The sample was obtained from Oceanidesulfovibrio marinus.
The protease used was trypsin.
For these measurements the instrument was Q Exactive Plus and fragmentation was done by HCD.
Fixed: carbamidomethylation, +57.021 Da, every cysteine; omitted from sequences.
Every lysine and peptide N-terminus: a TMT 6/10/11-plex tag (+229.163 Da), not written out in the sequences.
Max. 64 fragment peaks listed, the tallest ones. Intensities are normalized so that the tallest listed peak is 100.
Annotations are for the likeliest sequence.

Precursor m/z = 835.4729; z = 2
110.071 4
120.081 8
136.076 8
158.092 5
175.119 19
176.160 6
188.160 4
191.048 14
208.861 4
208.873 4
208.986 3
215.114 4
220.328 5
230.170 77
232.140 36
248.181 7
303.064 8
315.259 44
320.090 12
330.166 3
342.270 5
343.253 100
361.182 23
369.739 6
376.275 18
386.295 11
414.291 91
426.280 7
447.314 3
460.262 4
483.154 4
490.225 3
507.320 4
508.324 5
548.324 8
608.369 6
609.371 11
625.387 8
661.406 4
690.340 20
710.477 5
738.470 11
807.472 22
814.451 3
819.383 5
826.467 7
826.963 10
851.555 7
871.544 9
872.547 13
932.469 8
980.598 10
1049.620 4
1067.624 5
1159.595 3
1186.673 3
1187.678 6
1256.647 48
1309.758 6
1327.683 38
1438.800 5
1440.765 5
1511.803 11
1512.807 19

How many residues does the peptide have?
13 amino acid residues.

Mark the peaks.
mz,ion
175.119,y1
232.140,y2
361.182,y3
490.225,y4
690.340,y6
819.383,y7
932.469,y8
1159.595,y10
1256.647,y11
1327.683,y12
343.253,b1
414.291,b2
625.387,b4
738.470,b5
851.555,b6
980.598,b7
1067.624,b8
1309.758,b10
1438.800,b11
158.092,y1-NH3
215.114,y2-NH3
1049.620,b8-H2O
315.259,a1
386.295,a2
710.477,a5
826.467,p-H2O++
826.963,p-NH3++
330.166,int(LES)
230.170,tag ion

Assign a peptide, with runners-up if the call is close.
* IAPNILESIEEGR - 0.99